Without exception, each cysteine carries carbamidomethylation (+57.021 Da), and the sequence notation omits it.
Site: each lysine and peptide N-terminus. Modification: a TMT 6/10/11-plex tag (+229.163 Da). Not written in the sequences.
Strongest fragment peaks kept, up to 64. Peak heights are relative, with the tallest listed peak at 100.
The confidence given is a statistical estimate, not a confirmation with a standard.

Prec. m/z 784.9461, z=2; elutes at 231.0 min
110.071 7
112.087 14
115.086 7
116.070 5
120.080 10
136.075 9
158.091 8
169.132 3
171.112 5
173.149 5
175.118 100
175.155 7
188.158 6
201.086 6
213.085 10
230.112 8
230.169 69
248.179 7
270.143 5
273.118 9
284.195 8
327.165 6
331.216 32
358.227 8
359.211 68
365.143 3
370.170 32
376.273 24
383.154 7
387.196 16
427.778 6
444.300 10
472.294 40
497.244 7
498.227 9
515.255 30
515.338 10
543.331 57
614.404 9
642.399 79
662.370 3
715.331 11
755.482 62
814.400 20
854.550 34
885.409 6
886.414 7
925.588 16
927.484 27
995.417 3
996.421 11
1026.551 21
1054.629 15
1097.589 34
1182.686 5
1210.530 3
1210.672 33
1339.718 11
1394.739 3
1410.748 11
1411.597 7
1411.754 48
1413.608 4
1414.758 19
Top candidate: ELAVIVAEQPDR (prob. 99%)
Modifications: only the fixed ones | Theoretical neutral mass: 1567.8773 Da | Share of listed intensity explained: 77% | Bond coverage: 10 of 11 | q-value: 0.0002 | Source protein: EF-hand domain-containing protein (CHLRE_17g724750v5, A8J6L6) | Residues: 106-117 | Observed mass: 1567.878 Da | Order not fixed by the main ion series: P10-D11
Peak annotations:
112.09 Imm-R-17
158.09 y1-17
171.11 AV internal
175.12 y1
201.09 AE internal
213.09 PD internal
230.17 cleaved tag
273.12 y2-17
284.20 LAV internal
331.22 a1
359.21 b1
370.17 y3-17
387.20 y3
444.30 a2
472.29 b2
497.24 y4-18
498.23 y4-17
515.26 y4
515.34 a3
543.33 b3
614.40 a4
642.40 b4
715.33 y6
755.48 b5
814.40 y7
854.55 b6
925.59 b7
927.48 y8
1026.55 y9
1054.63 b8
1097.59 y10
1182.69 b9
1210.67 y11

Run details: The origin of the sample is Chlamydomonas reinhardtii. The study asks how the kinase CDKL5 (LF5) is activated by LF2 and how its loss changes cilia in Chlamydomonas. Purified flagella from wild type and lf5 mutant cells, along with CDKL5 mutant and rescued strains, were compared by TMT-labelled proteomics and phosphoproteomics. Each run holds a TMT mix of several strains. Sample conditions: method: TMT 6-plex, Q Exactive Plus. Proteins were subjected to digestion with trypsin. Fragmentation by HCD.